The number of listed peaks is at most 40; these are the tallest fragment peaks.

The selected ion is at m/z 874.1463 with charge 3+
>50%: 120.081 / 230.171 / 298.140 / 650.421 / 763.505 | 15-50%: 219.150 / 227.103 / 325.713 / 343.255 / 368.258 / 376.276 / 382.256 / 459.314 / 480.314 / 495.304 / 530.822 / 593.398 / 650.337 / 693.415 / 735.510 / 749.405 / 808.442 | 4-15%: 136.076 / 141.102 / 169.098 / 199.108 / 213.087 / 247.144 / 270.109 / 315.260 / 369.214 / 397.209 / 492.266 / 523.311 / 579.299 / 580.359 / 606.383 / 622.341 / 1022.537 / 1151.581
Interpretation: [TMT6plex]-LHLGIPEAVFVEDVDSFM[Oxidation]K[TMT6plex]
Match probability: 99%
Modifications: a TMT 6/10/11-plex tag on the N-terminus, oxidation on M18 and a TMT 6/10/11-plex tag on K19
Molecular formula: C115[13C]8H192N24[15N]2O34S
Theoretical neutral mass: 2619.4024 Da
Matched intensity: 84%
Backbone bonds with an ion: 10 of 18
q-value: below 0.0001
From protein: Prefoldin subunit 3 (Vbp1, P61759)
Location: 20-38
Residues whose order the peaks leave open: P6-E7, F10-F17
Assigned peaks:
m/z 376.276: y1
m/z 523.311: y2
m/z 343.255: b1
m/z 480.314: b2
m/z 593.398: b3
m/z 650.421: b4
m/z 325.713: b4^2
m/z 763.505: b5
m/z 382.256: b5^2
m/z 495.304: b7^2
m/z 530.822: b8^2
m/z 580.359: b9^2
m/z 459.314: y2-CH4SO
m/z 606.383: y3-CH4SO
m/z 693.415: y4-CH4SO
m/z 808.442: y5-CH4SO
m/z 1022.537: y7-CH4SO
m/z 1151.581: y8-CH4SO
m/z 315.260: a1
m/z 735.510: a5
m/z 199.108: int. PE-CO
m/z 219.150: int. VF-CO
m/z 227.103: int. PE
m/z 247.144: int. VF
m/z 298.140: int. PEA
m/z 397.209: int. GIPE
m/z 120.081: immonium F
m/z 230.171: whole tag

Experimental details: Species sampled: Mus musculus. Experimental condition: material: skeletal muscle. Proteins were cut into peptides with trypsin. Measurements were performed with Q Exactive HF as the instrument.